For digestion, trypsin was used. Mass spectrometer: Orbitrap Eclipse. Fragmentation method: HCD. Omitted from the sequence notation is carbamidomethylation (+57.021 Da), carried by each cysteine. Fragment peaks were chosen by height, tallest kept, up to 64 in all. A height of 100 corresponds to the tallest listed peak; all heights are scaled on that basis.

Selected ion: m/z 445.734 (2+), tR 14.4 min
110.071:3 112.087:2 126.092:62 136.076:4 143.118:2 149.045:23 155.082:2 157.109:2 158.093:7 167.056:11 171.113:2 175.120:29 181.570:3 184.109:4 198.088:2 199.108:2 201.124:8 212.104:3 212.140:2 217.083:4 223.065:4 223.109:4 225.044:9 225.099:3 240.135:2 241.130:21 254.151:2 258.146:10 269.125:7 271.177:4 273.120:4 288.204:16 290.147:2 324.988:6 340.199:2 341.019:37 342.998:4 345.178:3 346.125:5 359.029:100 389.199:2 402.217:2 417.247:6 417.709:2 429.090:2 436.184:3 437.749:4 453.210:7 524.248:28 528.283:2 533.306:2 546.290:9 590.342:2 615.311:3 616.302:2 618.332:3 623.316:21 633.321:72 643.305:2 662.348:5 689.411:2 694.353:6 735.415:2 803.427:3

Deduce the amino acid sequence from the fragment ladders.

A precursor at m/z 445.734 with charge 2+ means a neutral mass of 889.453 Da.

Take water plus a proton (19.018) as the start and read the y series from the C-terminus:
y1 175.120: +156.102 = R
y2 288.204: +113.084 = L/I
y3 417.247: +129.043 = E
y4 546.290: +129.043 = E
y5 633.321: +87.031 = S
y? 803.427: +170.106 = a gap that may be A + V, or G + L/I (this step gives no order)
The gap from the last y ion to the whole peptide (MH+) is 87.03, which corresponds to S

From a start of one proton (1.007), the b ions read from the N-terminal end:
b2 258.146: +257.139 = a gap that may be E + K, or R + T (this step gives no order)
b3 345.178: +87.032 = S

From these steps alone: S<170.106>SEELR. I and L are not distinguished.

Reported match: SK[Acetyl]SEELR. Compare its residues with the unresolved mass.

K[Acetyl] accounts for the 170.106 gap (calc. 170.106).
The peptide's calculated mass is 889.451 Da.

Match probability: 0.99
Labelled peaks:
m/z 175.120: y1
m/z 288.204: y2
m/z 417.247: y3
m/z 546.290: y4
m/z 633.321: y5
m/z 803.427: y6
m/z 402.217: y6^2+
m/z 258.146: b2
m/z 345.178: b3
m/z 157.109: y1-H2O
m/z 158.093: y1-NH3
m/z 271.177: y2-NH3
m/z 528.283: y4-H2O
m/z 615.311: y5-H2O
m/z 240.135: b2-H2O
m/z 346.125: int SEE
m/z 112.087: immonium R-NH3
m/z 126.092: immonium K(ac)-NH3
m/z 143.118: immonium K(ac)